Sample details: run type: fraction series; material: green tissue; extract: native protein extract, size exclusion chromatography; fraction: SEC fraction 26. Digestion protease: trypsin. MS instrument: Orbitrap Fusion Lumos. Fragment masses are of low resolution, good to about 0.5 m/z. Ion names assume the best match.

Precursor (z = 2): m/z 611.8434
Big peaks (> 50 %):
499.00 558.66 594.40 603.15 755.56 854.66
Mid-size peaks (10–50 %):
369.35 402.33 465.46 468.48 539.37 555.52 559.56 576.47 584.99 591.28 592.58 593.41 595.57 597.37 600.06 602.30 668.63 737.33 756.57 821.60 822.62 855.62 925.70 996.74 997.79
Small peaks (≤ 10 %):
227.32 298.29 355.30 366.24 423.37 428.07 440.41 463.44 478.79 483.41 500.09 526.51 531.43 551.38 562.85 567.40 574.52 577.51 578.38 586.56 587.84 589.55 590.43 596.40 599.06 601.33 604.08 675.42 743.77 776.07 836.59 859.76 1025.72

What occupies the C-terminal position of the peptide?
It is lysine (K).

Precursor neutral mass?
With 1.00728 as the proton mass, (m/z − 1.00728) × 2 = 1221.672 Da.

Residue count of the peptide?
Peptide length = 12 residues.

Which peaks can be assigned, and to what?
y_4 402.33 | y_5 539.37 | y_6 668.63 | y_7 755.56 | y_8 854.66 | y_8++ 428.07 | y_9 925.70 | y_9++ 463.44 | y_10 996.74 | y_10++ 499.00 | b_2 227.32 | b_3 298.29 | b_4 369.35 | b_5 468.48 | b_6 555.52 | b_8 821.60 | y_8-H2O 836.59 | a_5 440.41 | prec-H2O++ 603.15 | y_7 iso1 756.57 | b_8 iso1 822.62 | y_8 iso1 855.62 | y_10 iso1 997.79

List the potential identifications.
  LLAAVSEHPSAK - almost certain

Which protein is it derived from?
glutathione transferase (SELMODRAFT_78973, D8QUY2), residues 191 to 202 (other genes whose proteins hold it: 1).

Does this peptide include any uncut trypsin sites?
Count: 0.